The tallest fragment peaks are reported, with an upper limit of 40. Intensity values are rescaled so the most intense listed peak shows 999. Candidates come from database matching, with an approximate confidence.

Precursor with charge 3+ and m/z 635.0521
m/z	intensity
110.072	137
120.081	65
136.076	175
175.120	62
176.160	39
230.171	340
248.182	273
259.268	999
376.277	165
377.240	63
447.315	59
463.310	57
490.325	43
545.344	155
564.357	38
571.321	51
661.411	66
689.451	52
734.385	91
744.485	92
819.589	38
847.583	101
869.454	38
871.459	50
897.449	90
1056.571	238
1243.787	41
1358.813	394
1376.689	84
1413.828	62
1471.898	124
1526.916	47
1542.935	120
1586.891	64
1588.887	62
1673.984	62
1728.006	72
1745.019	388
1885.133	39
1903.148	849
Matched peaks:
- 1903.148: precursor
- 1358.813: b8
- 230.171: tag ion
- 1056.571: y10
- 545.344: y5
- 1471.898: b9
- 1542.935: b10
- 847.583: b3
- 120.081: imm(F)
- 377.240: b1
- 175.120: y1
- 1413.828: y11
- 1526.916: y12
- 490.325: b2
- 1243.787: b7
- 819.589: a3
Rank 1: (+229.16)-FIK(+229.16)PGLEDLAVSR
Confidence: 99%
Lower-ranked matches: nothing close
PTMs: a TMT 6/10/11-plex tag on the N-terminus and a TMT 6/10/11-plex tag on K3
Monoisotopic mass: 1902.1344 Da
Bonds covered: 8 of 12
From protein: Methionine--tRNA ligase (metG, P37465)
Position in protein: 208-220
Protein's organism: Bacillus subtilis
Precursor neutral mass: 1902.134 Da

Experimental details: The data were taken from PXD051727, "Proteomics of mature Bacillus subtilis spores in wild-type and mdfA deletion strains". The sample originates from Bacillus subtilis PY79. Digestion: trypsin. Instrument for these spectra: Orbitrap Fusion.